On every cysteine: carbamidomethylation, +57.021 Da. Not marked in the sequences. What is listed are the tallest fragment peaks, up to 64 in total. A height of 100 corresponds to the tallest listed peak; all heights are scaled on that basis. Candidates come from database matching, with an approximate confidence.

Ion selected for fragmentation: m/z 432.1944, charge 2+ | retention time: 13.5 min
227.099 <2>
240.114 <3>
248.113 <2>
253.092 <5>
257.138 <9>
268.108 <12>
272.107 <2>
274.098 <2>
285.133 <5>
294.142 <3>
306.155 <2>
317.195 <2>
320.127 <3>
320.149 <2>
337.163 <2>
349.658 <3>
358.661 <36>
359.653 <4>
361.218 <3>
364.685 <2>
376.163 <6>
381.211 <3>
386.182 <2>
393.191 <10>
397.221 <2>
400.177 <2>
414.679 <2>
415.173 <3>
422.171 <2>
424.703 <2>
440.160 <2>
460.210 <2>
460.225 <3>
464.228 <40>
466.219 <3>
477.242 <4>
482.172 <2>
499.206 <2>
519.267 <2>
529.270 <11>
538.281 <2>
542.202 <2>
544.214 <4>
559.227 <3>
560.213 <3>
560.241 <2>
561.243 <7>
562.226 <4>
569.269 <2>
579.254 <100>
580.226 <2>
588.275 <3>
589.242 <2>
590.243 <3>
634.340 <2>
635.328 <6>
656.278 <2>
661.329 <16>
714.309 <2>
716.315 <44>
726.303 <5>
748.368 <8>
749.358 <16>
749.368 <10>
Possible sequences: {"FHDASMR": 0.99}
Mods: none | Calculated mass: 862.3756 Da | Intensity explained: 60% | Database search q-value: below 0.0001 | Protein's organism: Caulobacter vibrioides | Observed mass: 862.374 Da
Matched peaks:
* 227.099 = b4-H2O^2+
* 253.092 = internal-HD
* 257.138 = a2
* 285.133 = b2
* 306.155 = y2
* 349.658 = y6-H2O^2+
* 358.661 = y6^2+
* 376.163 = y3-NH3
* 393.191 = y3
* 464.228 = y4
* 561.243 = y5-H2O
* 562.226 = y5-NH3
* 579.254 = y5
* 716.315 = y6

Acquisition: Taxonomy: Caulobacter vibrioides NA1000. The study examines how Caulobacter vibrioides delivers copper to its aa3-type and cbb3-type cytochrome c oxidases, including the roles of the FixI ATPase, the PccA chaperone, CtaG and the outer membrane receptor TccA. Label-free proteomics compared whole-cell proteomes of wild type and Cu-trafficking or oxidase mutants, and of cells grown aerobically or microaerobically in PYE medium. The sample: strain: NA1000; material: whole cells. For digestion, trypsin was used. Measured on timsTOF Pro.